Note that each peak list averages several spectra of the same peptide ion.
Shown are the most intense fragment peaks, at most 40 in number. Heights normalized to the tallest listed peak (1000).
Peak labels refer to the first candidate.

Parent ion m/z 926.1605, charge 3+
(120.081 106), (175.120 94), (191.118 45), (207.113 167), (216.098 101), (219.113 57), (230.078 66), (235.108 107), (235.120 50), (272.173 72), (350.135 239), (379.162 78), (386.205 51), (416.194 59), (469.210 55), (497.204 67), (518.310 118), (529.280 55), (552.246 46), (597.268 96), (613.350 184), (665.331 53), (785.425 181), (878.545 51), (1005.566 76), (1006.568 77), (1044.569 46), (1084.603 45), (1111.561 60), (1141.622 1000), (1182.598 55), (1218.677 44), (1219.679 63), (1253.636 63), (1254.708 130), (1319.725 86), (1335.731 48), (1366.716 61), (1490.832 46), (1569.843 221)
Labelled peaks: {"175.12": "y1", "878.55": "y7", "1335.73": "y11", "1569.84": "y13", "785.43": "y13(2+)", "235.11": "b2", "350.14": "b3", "497.20": "b4", "207.11": "a2", "469.21": "a4", "386.21": "int NTVA", "120.08": "imm F"}
Likeliest peptide: SFDFILNTVAVPHNLDDFTTLLKR - fairly confident
PTMs: none | Molecular formula: C128H198N32O37 | Share of listed intensity explained: 32% | Order not fixed by the main ion series: S1-F2, I5-V11, P12-H13, N14-D17, F18-K23

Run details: Sample organism: Escherichia coli. Frag. method: HCD.